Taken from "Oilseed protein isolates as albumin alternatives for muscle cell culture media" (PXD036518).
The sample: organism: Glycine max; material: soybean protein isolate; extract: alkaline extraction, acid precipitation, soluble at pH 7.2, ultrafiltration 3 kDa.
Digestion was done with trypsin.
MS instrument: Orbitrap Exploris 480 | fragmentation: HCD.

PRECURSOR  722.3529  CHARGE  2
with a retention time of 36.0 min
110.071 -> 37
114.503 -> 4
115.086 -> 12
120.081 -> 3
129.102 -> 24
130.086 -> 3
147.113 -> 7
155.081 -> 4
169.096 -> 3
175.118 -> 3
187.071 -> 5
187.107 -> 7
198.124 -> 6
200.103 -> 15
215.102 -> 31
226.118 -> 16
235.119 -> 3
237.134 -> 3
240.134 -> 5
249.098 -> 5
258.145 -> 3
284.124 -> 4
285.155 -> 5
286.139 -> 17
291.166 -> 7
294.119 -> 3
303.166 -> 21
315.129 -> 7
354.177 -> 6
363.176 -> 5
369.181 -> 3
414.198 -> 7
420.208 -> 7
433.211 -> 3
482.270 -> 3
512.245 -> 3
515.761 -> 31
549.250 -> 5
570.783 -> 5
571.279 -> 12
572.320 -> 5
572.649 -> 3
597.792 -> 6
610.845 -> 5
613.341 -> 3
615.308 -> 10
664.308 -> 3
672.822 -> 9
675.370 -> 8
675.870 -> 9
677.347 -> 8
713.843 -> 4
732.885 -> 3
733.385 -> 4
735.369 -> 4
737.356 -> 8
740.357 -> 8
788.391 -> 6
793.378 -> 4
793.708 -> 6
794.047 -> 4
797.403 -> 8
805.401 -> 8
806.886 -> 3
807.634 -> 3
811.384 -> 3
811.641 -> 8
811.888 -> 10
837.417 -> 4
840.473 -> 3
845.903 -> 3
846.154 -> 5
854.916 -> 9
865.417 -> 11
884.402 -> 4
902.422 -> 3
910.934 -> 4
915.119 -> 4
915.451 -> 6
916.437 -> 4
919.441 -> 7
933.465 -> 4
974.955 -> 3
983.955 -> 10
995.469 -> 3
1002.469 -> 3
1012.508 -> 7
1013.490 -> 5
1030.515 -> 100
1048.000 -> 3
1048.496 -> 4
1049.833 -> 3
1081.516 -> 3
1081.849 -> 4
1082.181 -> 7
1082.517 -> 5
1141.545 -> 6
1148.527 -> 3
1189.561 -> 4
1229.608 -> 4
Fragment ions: 147.113 [y1 +K]; 291.166 [y3 +GS]; 420.208 [y4 +E]; 549.250 [y5 +E]; 677.347 [y6 +K]; 805.401 [y7 +Q]; 933.465 [y8 +Q]; 1030.515 [y9 +P]; 515.761 [y9^2]; 1229.608 [y11 +AQ]; 615.308 [y11^2]; 672.822 [y12^2 +D]; 215.102 [b2 +VD]; 286.139 [b3 +A]; 414.198 [b4 +Q]; 129.102 [y1-H2O]; 130.086 [y1-NH3]; 915.451 [y8-H2O]; 916.437 [y8-NH3]; 1012.508 [y9-H2O]; 1013.490 [y9-NH3]; 1141.545 [y10-NH3]; 570.783 [y10-H2O^2]; 571.279 [y10-NH3^2]; 664.308 [y12-NH3^2]; 187.107 [a2]; 258.145 [a3]; 713.843 [precursor-NH3^2]; 187.071 [DA internal]; 198.124 [QP-CO internal]; 200.103 [AQ internal]; 226.118 [QP internal]; 315.129 [DAQ internal]; 354.177 [QPQ internal]; 482.270 [PQQK internal]; 740.357 [PQQKEE internal]
Likeliest peptide: VDAQPQQKEEGSK - 99%
Molecular formula: C59H98N18O24
Monoisotopic mass: 1442.7001 Da
Mass error: -6.2 ppm
Share of listed intensity explained: 54%
Cleavages seen: 11 of 12
Residues whose order the peaks leave open: G11-S12